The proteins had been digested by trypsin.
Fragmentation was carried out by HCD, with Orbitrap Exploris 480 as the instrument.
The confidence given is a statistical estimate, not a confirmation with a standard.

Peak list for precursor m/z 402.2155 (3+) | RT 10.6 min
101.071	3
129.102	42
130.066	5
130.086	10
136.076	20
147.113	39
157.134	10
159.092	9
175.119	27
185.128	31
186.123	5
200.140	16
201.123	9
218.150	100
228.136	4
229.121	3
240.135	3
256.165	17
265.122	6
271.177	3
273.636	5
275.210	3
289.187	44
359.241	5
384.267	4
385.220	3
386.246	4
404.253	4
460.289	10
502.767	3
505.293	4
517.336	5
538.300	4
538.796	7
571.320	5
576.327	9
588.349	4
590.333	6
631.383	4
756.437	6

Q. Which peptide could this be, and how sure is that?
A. KDGSWNIEKK, near certain

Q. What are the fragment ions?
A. 147.113 (y(1)) | 275.210 (y(2)) | 404.253 (y(3)) | 517.336 (y(4)) | 631.383 (y(5)) | 129.102 (y(1)-H2O) | 130.086 (y(1)-NH3) | 386.246 (y(3)-H2O) | 159.092 (imm W)
Looks chimeric with: YGKTPAQTALR [z=3] - 175.119 (y(1)) | 359.241 (y(3)) | 460.289 (y(4)) | 588.349 (y(5)) | 756.437 (y(7))